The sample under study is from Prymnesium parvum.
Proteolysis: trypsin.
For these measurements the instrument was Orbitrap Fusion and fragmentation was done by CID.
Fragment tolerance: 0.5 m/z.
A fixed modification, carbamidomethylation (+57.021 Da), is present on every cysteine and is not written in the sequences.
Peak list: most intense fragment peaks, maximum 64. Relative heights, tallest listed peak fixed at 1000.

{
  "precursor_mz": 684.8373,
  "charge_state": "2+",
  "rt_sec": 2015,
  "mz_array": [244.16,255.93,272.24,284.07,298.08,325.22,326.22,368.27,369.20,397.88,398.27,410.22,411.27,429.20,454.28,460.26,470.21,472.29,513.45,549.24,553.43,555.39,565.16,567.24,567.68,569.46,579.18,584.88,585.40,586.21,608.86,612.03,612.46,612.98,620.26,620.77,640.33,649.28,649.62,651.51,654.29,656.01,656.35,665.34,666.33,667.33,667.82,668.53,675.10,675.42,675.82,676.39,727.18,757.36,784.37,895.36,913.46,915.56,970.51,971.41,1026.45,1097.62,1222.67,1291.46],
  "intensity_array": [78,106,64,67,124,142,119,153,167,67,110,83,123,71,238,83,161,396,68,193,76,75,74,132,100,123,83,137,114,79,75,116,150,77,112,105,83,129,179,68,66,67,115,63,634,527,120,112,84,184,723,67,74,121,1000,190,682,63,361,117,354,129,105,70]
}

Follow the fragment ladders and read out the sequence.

Precursor: m/z 684.8373; charge: 2+; neutral mass: 1367.660 Da.

Starting from water plus a proton (19.018), the y series reads from the C-terminus:
y2 284.07: +265.05 = a gap, perhaps H + K/Q
y? 470.21: +186.14 = a gap, perhaps W, or A + D, or E + G, or S + V
y? 612.46: +142.25 = tentatively A + A
y? 727.18: +114.72 = D
y? 784.37: +57.19 = G
y? 913.46: +129.09 = E
y? 1026.45: +112.99 = L/I
y? 1097.62: +71.17 = A
Delta (MH+ - last y): 271.05 = a gap, perhaps D + R

b ladder (N-terminus first), start = proton (1.007):
b? 272.24: +271.23 = a gap, perhaps D + R
b? 585.40: +313.16 = a stretch that the mass alone does not identify
b? 757.36: +171.96 = a gap, perhaps A + T, or D + G
b? 1222.67: +465.31 = a stretch that the mass alone does not identify
The gap from the last b ion to the whole peptide (MH+, less water) is 127.99, which corresponds to K/Q

From b 1222.67, y 284.07 and the neutral mass: 137.07 = H

Putting the steps together: [gap 271.23]ALEGD[gap 142.25][gap 186.14]H(K/Q). This is not a full sequence. I and L are not distinguished.

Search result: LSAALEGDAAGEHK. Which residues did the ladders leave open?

LSA weighs 271.153, for the gap of 271.23.
AA weighs 142.074, for the gap of 142.25.
GE weighs 186.064, for the gap of 186.14.
Peptide mass: 1367.668 Da (calculated).

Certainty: confident, 99%
Annotation:
- a3, 244.16
- b3, 272.24
- y2, 284.07
- b4-H2O, 325.22
- y4, 470.21
- y11++, 549.24
- b6-H2O, 567.24
- y12++, 584.88
- b6, 585.40
- y6, 612.46
- precursor-H2O++, 675.82
- y7, 727.18
- b8, 757.36
- y8, 784.37
- y9-H2O, 895.36
- y9, 913.46
- y10, 1026.45
- y11, 1097.62
- b13, 1222.67